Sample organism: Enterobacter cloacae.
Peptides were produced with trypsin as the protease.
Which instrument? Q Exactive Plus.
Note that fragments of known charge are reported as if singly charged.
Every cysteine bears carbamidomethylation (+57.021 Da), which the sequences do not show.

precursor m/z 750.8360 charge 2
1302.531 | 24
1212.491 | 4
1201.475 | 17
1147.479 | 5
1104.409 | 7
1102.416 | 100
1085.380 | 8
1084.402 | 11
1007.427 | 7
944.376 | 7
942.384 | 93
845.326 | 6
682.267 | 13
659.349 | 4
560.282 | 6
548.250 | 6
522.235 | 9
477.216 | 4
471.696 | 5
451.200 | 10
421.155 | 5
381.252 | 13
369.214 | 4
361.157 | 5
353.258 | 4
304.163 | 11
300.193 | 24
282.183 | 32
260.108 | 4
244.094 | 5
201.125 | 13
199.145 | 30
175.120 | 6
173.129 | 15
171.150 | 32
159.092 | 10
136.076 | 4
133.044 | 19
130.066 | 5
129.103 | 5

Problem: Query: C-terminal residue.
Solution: Lysine (K)

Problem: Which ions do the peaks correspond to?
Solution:
- 451.200: y4
- 522.235: y5
- 682.267: y6
- 845.326: y7
- 942.384: y8
- 471.696: y8(2+)
- 1102.416: y9
- 1201.475: y10
- 1302.531: y11
- 199.145: b2
- 300.193: b3
- 129.103: y1-H2O
- 1084.402: y9-H2O
- 1085.380: y9-NH3
- 282.183: b3-H2O
- 381.252: b4-H2O
- 171.150: a2
- 173.129: VT-CO internal
- 201.125: VT internal
- 260.108: VC internal
- 361.157: TVC internal
- 421.155: CPY internal
- 133.044: immonium C(cam)
- 136.076: immonium Y

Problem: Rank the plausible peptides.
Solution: VVTVCPYCASGCK - 0.99

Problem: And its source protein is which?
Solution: Formate dehydrogenase subunit alpha (DA103_01870, A0A2T4Y5F0), residues 4 to 16; number of other genes with the same peptide: 7.